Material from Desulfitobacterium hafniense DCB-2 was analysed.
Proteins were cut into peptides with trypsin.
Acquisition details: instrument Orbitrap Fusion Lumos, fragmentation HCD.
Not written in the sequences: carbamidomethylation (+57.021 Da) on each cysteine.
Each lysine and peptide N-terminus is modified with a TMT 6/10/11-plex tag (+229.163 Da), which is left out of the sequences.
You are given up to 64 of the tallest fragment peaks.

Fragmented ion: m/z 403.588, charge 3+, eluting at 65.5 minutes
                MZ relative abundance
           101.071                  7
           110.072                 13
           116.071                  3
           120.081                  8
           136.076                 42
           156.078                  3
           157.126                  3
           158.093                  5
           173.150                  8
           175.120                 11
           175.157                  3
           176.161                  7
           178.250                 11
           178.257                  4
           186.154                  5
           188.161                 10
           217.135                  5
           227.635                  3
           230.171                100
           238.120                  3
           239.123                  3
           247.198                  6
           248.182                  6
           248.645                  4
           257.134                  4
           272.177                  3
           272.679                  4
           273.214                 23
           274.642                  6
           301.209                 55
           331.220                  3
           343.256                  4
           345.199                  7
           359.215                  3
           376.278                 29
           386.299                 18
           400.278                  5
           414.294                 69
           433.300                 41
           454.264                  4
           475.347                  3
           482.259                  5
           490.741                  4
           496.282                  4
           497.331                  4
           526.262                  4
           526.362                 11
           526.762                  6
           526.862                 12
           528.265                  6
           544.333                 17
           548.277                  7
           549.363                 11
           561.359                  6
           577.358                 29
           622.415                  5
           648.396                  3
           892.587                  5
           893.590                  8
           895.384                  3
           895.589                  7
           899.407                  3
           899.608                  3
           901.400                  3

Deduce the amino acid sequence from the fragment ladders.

The uncharged mass of the precursor at m/z 403.588 (3+) is 1207.742 Da.

We read the y series from the C-terminus, starting from water plus a proton (19.018):
y1 376.278: +357.260 = K(+229.16)
y2 433.300: +57.022 = G
y3 561.359: +128.059 = Q
MH+ exceeds the last y ion by 647.39, corresponding to an unread stretch

b series, reading in from the N-terminus, initial value a proton (1.007):
b1 301.209: +300.202 = A with the terminal +229.16
b2 414.294: +113.085 = L/I
b3 577.358: +163.064 = Y
b4 648.396: +71.038 = A
Beyond the last b ion, up to the whole peptide (MH+, less water): 542.34 = an unread stretch

ALYAQGK is the matched peptide, and its calculated mass is 1207.733 Da. Telling L from I takes more than these masses.

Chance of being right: 98%
Annotated peaks: 230.171: cleaved tag, 414.294: b2, 301.209: b1, 136.076: Y immonium, 433.300: y2, 577.358: b3, 376.278: y1, 273.214: a1, 386.299: a2, 544.333: y3-NH3, 549.363: a3, 101.071: Q immonium, 561.359: y3, 648.396: b4